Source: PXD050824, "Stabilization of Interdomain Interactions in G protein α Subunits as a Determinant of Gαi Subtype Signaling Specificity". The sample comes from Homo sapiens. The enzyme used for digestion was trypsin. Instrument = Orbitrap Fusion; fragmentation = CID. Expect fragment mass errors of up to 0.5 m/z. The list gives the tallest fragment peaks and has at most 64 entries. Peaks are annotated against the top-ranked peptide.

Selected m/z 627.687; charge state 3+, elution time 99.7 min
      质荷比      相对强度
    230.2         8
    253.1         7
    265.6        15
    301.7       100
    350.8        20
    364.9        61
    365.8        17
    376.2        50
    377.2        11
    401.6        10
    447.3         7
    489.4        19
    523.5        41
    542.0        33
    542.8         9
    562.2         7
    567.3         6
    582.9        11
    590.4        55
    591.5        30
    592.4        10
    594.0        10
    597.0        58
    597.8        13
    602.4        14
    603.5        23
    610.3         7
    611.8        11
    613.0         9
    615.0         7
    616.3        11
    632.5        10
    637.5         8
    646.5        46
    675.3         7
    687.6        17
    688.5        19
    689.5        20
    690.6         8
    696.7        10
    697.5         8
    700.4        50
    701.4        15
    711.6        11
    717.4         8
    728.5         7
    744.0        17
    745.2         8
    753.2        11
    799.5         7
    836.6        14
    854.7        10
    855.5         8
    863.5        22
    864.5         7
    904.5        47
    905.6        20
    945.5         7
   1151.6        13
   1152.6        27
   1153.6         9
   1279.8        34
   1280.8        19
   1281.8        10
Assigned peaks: 376.2 -> y1 +K(+229.16), 489.4 -> y2 +I, 590.4 -> y3 +T, 689.5 -> y4 +V, 836.6 -> y5 +F, 1279.8 -> y9, 602.4 -> b3 +(+229.16)-RTN(+0.98), 301.7 -> b3++, 523.5 -> b7++, 597.0 -> b8++ +F, 646.5 -> b9++ +V, 637.5 -> b9-H2O++, 377.2 -> y1 iso1, 690.6 -> y4 iso1, 1280.8 -> y9 iso1
ID: (+229.16)-RTN(+0.98)AENEFVTIK(+229.16)
Certainty: 0.95
Modified residues: a TMT 6/10/11-plex tag on the N-terminus, deamidation on N3 and a TMT 6/10/11-plex tag on K12
Formula: C77[13C]8H139N19[15N]2O26
Cleavages seen: 6 of 11
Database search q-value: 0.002
From protein: Keratin, type II cytoskeletal 1 (KRT1, P04264)
Position in protein: 277-288